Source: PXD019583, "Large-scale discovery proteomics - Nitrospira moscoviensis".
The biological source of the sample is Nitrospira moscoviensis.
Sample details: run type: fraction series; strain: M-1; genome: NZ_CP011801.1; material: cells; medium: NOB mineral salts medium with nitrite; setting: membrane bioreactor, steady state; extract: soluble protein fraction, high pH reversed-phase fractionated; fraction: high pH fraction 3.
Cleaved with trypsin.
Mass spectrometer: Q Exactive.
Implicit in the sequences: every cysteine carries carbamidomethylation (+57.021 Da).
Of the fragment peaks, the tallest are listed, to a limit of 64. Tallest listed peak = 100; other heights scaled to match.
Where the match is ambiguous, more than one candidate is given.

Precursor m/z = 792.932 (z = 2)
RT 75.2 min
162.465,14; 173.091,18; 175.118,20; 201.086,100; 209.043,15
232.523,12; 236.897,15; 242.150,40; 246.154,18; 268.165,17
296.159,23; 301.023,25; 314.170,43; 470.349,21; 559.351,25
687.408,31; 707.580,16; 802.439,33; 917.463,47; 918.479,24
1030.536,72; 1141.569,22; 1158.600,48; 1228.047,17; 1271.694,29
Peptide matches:
#1 EAILQLDDQSLIAR, probability 99%
Modified residues: none | Elemental formula: C68H117N19O24 | Share of listed intensity explained: 76% | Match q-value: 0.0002 | Protein's organism: Nitrospira moscoviensis | Neutral mass: 1583.849 Da
What each peak is:
162.465,14 (none); 173.091,18 (a2); 175.118,20 (y1); 201.086,100 (b2); 209.043,15 (none)
232.523,12 (none); 236.897,15 (none); 242.150,40 (internal LQ); 246.154,18 (y2); 268.165,17 (none)
296.159,23 (b3-H2O); 301.023,25 (none); 314.170,43 (b3); 470.349,21 (none); 559.351,25 (y5)
687.408,31 (y6); 707.580,16 (none); 802.439,33 (y7); 917.463,47 (y8); 918.479,24 (none)
1030.536,72 (y9); 1141.569,22 (y10-NH3); 1158.600,48 (y10); 1228.047,17 (none); 1271.694,29 (y11)